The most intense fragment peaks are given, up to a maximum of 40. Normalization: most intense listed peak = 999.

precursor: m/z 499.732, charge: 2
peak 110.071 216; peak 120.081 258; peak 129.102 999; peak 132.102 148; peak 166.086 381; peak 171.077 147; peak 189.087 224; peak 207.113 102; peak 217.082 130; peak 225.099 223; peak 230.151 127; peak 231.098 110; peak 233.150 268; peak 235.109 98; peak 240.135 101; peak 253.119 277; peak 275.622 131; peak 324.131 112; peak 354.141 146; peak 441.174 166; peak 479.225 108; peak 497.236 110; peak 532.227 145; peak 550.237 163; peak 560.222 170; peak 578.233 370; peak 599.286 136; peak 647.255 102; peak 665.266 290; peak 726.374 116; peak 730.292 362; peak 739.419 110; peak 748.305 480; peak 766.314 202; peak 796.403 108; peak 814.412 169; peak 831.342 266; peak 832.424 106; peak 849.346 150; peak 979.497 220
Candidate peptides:
* SEHSHSTTL 99%
Modifications: none
Elemental formula: C40H63N13O17
Calculated mass: 997.4465 Da
Bonds covered: 7 of 8
From protein: Integrin beta-4 (ITGB4, P16144)
Position in protein: 1498-1506
Measured neutral mass: 997.449 Da
Fragment matches: imm H 110.071, y1 132.102, a2 189.087, b2 217.082, y2 233.150, b6-18^2 324.131, b3 354.141, b4 441.174, a5 550.237, b5-18 560.222, b5 578.233, b6-18 647.255, b6 665.266, b7-18 748.305, b7 766.314, b8-18 849.346

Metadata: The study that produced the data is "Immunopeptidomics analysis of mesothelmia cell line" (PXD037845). Origin (species): Homo sapiens. Was there a digestion step? No, the peptides were measured without protease treatment. Instrument = Orbitrap Fusion.